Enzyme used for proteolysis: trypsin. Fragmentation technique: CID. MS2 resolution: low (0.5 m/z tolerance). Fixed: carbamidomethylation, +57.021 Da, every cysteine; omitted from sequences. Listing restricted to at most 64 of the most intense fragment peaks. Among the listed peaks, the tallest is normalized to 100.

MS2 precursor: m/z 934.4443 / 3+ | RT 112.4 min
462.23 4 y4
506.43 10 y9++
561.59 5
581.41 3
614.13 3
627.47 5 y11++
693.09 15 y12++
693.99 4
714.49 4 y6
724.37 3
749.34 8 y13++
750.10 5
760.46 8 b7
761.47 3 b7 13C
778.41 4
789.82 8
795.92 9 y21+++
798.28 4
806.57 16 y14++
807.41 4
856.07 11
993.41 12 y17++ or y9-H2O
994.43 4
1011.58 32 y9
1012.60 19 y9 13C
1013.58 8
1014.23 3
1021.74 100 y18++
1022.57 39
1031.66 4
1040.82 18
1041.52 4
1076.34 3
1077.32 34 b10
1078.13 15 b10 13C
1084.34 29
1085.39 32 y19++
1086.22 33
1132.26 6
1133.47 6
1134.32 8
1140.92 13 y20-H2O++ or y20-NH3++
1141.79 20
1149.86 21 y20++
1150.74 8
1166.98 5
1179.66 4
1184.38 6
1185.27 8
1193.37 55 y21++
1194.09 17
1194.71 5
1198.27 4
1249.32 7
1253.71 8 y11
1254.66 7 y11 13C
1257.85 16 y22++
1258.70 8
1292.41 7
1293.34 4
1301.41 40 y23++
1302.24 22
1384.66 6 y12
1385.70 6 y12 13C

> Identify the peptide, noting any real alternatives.
SLSESQQGEMLNIMNQPSLHDSVEK [99%]

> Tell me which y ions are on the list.
y4, y6, y9, y11, y12, y13, y14, y18, y19, y20, y21, y22 and y23.

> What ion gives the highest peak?
The m/z 1021.74 peak is y18++, meaning the last 18 residues (GEMLNIMNQPSLHDSVEK), charge 2+.

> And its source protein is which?
Tryptophan 2,3-dioxygenase (kynA, Q6MM37, Bdellovibrio bacteriovorus), residues 148 to 172.

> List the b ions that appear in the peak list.
b7 and b10.